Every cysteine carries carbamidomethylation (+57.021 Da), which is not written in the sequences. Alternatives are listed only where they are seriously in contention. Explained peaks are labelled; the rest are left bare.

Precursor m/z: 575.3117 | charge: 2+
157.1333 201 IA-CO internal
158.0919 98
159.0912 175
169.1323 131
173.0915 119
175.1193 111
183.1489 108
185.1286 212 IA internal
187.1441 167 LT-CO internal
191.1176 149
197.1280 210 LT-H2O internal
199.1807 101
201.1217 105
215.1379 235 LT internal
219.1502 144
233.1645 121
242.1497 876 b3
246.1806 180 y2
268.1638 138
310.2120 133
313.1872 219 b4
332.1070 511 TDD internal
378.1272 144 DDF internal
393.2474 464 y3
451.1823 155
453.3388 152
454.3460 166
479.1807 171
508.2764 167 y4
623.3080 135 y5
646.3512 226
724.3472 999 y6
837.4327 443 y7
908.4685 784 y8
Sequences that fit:
1. AGIALTDDFVK (confident, 99%)
Modifications: none
Intensity explained: 70%
Bond coverage: 7 of 10
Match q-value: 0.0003
Residues whose order the peaks leave open: A1-I3, V10-K11

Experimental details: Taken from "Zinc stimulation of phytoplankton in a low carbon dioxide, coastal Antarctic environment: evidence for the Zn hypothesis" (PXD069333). Shipboard incubation experiments with natural coastal Antarctic phytoplankton communities tested whether zinc, iron and vitamin B12 limit growth. Seawater was amended with iron, zinc, B12, combinations, or the iron chelator desferrioxamine B, and the biomass was analysed by metaproteomics to detect zinc and iron stress proteins. Protease used: trypsin. The mass spectrometer was Orbitrap Fusion.